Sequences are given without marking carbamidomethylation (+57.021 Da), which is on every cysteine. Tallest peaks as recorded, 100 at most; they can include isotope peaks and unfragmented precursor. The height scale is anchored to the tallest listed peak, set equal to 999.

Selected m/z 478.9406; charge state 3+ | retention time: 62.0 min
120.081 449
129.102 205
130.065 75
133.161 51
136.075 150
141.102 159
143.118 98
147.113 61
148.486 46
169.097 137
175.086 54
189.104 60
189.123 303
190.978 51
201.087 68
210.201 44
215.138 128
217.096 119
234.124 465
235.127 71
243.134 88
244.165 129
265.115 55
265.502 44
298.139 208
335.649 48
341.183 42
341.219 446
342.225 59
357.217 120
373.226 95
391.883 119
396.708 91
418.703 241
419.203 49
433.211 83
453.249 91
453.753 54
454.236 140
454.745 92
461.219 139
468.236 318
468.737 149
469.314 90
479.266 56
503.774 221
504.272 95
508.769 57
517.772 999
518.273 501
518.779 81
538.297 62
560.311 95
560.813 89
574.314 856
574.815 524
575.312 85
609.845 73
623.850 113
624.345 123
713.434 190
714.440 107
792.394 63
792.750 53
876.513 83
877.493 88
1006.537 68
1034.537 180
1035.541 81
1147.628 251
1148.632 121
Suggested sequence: IEGDHGARVVLVAV 0.85; or something unlisted 0.15
PTMs: none
Calculated mass: 1433.7991 Da
Precursor mass error: +0.6 ppm
Intensity explained: 47%
Protein: Complement C3 (C3, P01024)
Taxon: Homo sapiens
Specificity: one end was not made by the enzyme
Order taken from the database: I1-E2, G3-R8, A13-V14
Peak identities: 189.123: y2; 215.138: a2; 243.134: b2; 418.703: b8^2; 419.203: b8^2 iso1; 468.236: b9^2; 468.737: b9^2 iso1; 508.769: b10-H2O^2; 517.772: b10^2; 518.273: b10^2 iso1; 518.779: b10^2 iso2; 574.314: b11^2; 574.815: b11^2 iso1; 575.312: b11^2 iso2; 623.850: b12^2; 1006.537: a10; 1034.537: b10; 1035.541: b10 iso1; 1147.628: b11; 1148.632: b11 iso1

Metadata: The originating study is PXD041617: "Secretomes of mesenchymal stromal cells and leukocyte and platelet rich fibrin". Sampled organism(s): Homo sapiens. The sample: material: L-PRF conditioned medium; extract: conditioned medium, 3 kDa ultrafiltration. Protease for the digest: trypsin. Measured on LTQ Orbitrap Elite (HCD).